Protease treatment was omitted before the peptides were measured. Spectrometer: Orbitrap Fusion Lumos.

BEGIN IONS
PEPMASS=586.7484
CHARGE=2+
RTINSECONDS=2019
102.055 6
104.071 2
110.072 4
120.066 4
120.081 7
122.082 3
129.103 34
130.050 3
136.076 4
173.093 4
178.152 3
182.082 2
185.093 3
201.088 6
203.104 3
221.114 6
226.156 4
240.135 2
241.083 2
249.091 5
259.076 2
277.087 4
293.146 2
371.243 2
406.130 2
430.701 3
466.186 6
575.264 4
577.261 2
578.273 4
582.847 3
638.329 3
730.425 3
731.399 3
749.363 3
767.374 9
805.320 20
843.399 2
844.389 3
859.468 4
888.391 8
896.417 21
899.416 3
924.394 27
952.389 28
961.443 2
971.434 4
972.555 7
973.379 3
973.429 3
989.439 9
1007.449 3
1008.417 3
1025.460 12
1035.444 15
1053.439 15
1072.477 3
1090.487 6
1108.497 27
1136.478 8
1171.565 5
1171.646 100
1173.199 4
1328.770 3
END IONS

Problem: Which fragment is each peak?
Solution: 120.066 -> y1 +T, 221.114 -> y2 +T, 638.329 -> y5 +RNF, 767.374 -> y6 +E, 896.417 -> y7 +E, 1025.460 -> y8 +E, 277.087 -> b2 +M(ox)E, 406.130 -> b3 +E, 805.320 -> b6 +ERN, 952.389 -> b7 +F, 1053.439 -> b8 +T, 102.055 -> y1-H2O, 203.104 -> y2-H2O, 749.363 -> y6-H2O, 1007.449 -> y8-H2O, 259.076 -> b2-H2O, 888.391 -> b7-CH4SO, 989.439 -> b8-CH4SO, 249.091 -> a2, 924.394 -> a7, 120.081 -> immonium F

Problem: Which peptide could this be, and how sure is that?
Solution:
* M(ox)EEERNFTT, near certain

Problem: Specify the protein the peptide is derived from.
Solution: Heat shock 70 kDa protein 4 (HSPA4, P34932), residues 106 to 114.